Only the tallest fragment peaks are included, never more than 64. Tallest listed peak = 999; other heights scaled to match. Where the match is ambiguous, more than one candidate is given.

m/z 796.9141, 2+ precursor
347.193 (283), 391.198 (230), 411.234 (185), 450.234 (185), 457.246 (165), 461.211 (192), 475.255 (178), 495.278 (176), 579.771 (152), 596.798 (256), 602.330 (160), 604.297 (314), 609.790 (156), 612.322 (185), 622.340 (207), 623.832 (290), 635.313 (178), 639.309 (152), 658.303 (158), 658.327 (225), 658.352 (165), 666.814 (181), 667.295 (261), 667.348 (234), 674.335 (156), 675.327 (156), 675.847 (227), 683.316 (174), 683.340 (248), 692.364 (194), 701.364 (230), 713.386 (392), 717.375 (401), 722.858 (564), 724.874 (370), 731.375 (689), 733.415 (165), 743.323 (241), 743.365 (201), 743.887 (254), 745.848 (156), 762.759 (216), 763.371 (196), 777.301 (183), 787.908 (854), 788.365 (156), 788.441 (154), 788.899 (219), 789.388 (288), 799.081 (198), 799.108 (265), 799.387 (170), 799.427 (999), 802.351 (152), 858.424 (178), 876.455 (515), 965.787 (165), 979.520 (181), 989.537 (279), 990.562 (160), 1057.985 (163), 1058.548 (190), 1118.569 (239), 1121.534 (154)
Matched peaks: {"y3": 347.19, "y5": 475.26, "y6": 604.30, "y7": 717.38, "b4": 450.23, "b8": 763.37, "b9": 876.46, "b10": 989.54, "b10++": 495.28, "b11": 1118.57, "b13++": 623.83, "b14++": 667.35, "b15++": 731.38, "y5-H2O": 457.25, "b7-H2O": 674.34, "b14-H2O++": 658.33, "b15-NH3++": 722.86, "prec-H2O++": 787.91}
Assignment: YKGTAGNALIEGASQL (high)
Calculated monoisotopic mass: 1591.8206 Da
Precursor error: -4.4 ppm
Backbone bonds with an ion: 8 of 15
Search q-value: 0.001
Protein's organism: Bos taurus
Observed mass: 1591.814 Da
Specificity: one end was not made by the enzyme
Order taken from the database: Y1-T4, A5-A8, G12-A13

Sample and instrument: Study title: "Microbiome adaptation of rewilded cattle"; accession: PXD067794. The sample was taken from Bos taurus. Experimental condition: material: feces; setting: rewilded free-ranging herd, forest and coastal foraging; extract: microbial cell protein, in-gel tryptic digest. The proteins underwent trypsin digestion. The mass spectrometer was timsTOF Pro.